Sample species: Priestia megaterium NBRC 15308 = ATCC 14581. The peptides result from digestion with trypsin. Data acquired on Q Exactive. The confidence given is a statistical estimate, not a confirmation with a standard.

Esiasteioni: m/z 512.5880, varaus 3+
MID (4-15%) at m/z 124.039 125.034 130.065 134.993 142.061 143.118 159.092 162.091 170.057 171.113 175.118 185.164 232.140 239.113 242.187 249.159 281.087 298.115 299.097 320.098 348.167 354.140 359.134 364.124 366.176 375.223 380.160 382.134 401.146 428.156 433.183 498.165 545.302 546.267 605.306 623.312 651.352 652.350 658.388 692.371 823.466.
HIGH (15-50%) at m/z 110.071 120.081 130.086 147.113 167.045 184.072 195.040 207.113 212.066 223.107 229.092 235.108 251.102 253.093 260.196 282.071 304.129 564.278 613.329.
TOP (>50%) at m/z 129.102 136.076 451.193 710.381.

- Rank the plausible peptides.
  NNSFSYLPTHDLK (99%)

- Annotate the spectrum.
  imm H = 110.071 | imm F = 120.081 | y1-H2O = 129.102 | y1-NH3 = 130.086 | imm Y = 136.076 | y1 = 147.113 | internal SF-CO = 207.113 | b2-NH3 = 212.066 | internal SY-CO = 223.107 | b2 = 229.092 | internal SF = 235.108 | internal TH = 239.113 | y2-H2O = 242.187 | internal SY = 251.102 | internal HD = 253.093 | y2 = 260.196 | b3-H2O = 298.115 | b3-NH3 = 299.097 | internal THD = 354.140 | internal HDL = 366.176 | y3 = 375.223 | internal PTHD = 451.193 | internal PTHDL = 564.278 | y5 = 613.329 | y6-H2O = 692.371 | y6 = 710.381 | y7 = 823.466

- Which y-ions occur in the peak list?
  y1, y2, y3, y5, y6 and y7.

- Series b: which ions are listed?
  b2.

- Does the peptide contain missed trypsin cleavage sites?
  Zero.

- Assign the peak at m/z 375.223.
  The ion at m/z 375.223 is y3, corresponding to the last 3 residues (DLK), charge 1+.